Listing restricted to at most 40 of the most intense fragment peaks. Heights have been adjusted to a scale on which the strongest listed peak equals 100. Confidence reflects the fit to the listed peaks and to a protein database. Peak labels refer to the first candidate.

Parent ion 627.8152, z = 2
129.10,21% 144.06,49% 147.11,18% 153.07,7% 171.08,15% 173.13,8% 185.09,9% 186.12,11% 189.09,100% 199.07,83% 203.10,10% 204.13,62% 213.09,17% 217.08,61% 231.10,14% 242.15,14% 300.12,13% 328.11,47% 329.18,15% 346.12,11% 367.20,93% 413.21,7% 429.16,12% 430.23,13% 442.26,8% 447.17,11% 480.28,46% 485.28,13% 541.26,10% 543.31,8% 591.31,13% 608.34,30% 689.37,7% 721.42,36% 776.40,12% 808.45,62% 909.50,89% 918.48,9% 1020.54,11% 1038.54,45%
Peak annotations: 129.10 -> y1-H2O, 147.11 -> y1, 186.12 -> y2-H2O, 189.09 -> a2, 199.07 -> b2-H2O, 203.10 -> TE-CO internal, 204.13 -> y2, 213.09 -> TE-H2O internal, 217.08 -> b2, 231.10 -> TE internal, 242.15 -> LQ internal, 328.11 -> b3-H2O, 329.18 -> SLQ internal, 346.12 -> b3, 367.20 -> y3, 429.16 -> b4-H2O, 430.23 -> TSLQ internal, 442.26 -> SLQI internal, 447.17 -> b4, 480.28 -> y4, 591.31 -> y5-NH3, 608.34 -> y5, 721.42 -> y6, 808.45 -> y7, 909.50 -> y8, 1020.54 -> y9-H2O, 1038.54 -> y9
Proposed peptide: DTETSLQIYGK (99%)
Monoisotopic mass: 1253.6139 Da | Cleavages seen: 9 of 10 | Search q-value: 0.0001 | Protein match: Cell division cycle protein 73 (cdc-73, Q9N5U5) | Protein's organism: Caenorhabditis elegans | Neutral mass: 1253.616 Da | Order not shown by the fragments: D1-T2

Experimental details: The origin of the sample is Caenorhabditis elegans. Sample details: material: embryos; treatment: heat stress (26 °C); extract: GFP-Trap immunoprecipitation. Digestion of the proteins employed trypsin. Acquisition details: instrument Orbitrap Exploris 480, fragmentation HCD.